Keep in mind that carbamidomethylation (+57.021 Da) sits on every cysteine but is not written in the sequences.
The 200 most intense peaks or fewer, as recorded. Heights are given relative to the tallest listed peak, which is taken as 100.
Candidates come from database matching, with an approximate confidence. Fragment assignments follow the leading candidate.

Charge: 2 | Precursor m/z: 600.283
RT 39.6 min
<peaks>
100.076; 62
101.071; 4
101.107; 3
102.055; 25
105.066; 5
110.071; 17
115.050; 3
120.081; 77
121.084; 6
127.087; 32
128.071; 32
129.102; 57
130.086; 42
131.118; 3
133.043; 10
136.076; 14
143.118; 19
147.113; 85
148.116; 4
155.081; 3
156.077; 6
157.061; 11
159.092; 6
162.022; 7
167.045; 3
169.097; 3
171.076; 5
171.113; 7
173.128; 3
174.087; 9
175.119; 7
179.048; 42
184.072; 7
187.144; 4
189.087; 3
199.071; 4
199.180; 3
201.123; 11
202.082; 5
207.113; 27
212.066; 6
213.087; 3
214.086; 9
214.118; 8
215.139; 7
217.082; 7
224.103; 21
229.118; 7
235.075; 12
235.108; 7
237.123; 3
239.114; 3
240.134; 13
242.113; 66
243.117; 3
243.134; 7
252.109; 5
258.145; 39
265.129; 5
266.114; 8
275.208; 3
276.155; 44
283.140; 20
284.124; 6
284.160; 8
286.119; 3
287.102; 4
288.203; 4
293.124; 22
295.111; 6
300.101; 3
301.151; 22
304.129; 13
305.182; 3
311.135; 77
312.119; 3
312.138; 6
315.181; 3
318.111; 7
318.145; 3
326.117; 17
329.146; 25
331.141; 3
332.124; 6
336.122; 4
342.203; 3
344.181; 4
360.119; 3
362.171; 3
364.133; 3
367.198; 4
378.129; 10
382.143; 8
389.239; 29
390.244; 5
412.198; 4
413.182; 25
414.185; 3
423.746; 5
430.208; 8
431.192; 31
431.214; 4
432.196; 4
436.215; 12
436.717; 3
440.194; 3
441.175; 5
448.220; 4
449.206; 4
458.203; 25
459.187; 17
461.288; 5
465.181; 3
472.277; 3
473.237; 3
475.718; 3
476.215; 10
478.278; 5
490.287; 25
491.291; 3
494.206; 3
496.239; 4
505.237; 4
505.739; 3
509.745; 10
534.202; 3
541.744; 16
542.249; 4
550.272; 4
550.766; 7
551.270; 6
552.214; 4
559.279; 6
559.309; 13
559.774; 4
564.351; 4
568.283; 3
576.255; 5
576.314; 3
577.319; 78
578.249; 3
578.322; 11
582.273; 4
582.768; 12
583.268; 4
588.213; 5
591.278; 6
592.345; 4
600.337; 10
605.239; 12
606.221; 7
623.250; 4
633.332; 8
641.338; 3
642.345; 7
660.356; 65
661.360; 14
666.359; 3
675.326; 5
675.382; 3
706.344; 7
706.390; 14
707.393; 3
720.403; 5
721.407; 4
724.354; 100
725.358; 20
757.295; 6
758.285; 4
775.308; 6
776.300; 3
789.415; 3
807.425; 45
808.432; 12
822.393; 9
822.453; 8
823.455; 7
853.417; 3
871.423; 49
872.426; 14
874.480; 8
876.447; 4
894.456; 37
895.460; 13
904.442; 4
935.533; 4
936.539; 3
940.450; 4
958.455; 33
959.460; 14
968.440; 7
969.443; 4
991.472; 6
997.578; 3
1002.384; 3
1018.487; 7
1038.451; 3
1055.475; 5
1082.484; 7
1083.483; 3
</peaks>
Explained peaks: {"147.113": "y_1", "276.155": "y_2", "389.239": "y_3", "490.287": "y_4", "577.319": "y_5", "724.354": "y_6", "871.423": "y_7", "436.215": "y_7²⁺", "958.455": "y_8", "128.071": "b_1", "242.113": "b_2", "329.146": "b_3", "476.215": "b_4", "623.250": "b_5", "129.102": "y_1-H2O", "130.086": "y_1-NH3", "258.145": "y_2-H2O", "472.277": "y_4-H2O", "559.309": "y_5-H2O", "660.356": "y_6-CH4SO", "706.344": "y_6-H2O", "807.425": "y_7-CH4SO", "853.417": "y_7-H2O", "894.456": "y_8-CH4SO", "940.450": "y_8-H2O", "1055.475": "y_9-NH3", "224.103": "b_2-H2O", "311.135": "b_3-H2O", "312.119": "b_3-NH3", "458.203": "b_4-H2O", "459.187": "b_4-NH3", "605.239": "b_5-H2O", "606.221": "b_5-NH3", "100.076": "a_1", "214.118": "a_2", "301.151": "a_3", "448.220": "a_4", "568.283": "prec-CH4SO²⁺", "591.278": "prec-H2O²⁺", "171.076": "int(ST-H2O)", "174.087": "int(NS-CO)", "184.072": "int(NS-H2O)", "187.144": "int(TL-CO)", "189.087": "int(ST)", "202.082": "int(NS)", "207.113": "int(SF-CO)", "215.139": "int(TL)", "235.075": "int(M[Oxidation]S)", "235.108": "int(SF)", "243.134": "int(LE)", "295.111": "int(FM[Oxidation])", "318.111": "int(M[Oxidation]ST-H2O)", "336.122": "int(M[Oxidation]ST)", "344.181": "int(TLE)", "364.133": "int(SFM[Oxidation]-H2O)", "382.143": "int(SFM[Oxidation])", "431.214": "int(STLE)", "449.206": "int(M[Oxidation]STL)", "101.107": "Imm-K", "102.055": "Imm-E", "120.081": "Imm-F", "121.084": "Imm-F 13C", "148.116": "y_1 13C", "243.117": "b_2 13C", "312.138": "b_3-H2O 13C", "390.244": "y_3 13C", "436.717": "y_7²⁺ 13C", "491.291": "y_4 13C", "578.322": "y_5 13C", "661.360": "y_6-CH4SO 13C", "725.358": "y_6 13C", "808.432": "y_7-CH4SO 13C", "872.426": "y_7 13C", "895.460": "y_8-CH4SO 13C", "959.460": "y_8 13C"}
First choice: [Formyl]-VNSFM[Oxidation]STLEK
How sure: fairly confident, 90%
Mods: formylation on the N-terminus and oxidation on M5; Molecular formula: C51H82N12O19S; Calculated monoisotopic mass: 1198.5540 Da; Share of listed intensity explained: 65%; Backbone bonds with an ion: 9 of 9; Source protein: Apolipoprotein A-IV (Apoa4, P06728); Location: 351-360; Taxon: Mus musculus; Residues the ladder does not order: none

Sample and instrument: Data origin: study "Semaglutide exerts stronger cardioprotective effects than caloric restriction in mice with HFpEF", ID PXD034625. The biological material was derived from Mus musculus. The digestion used trypsin. The fragmentation method was HCD.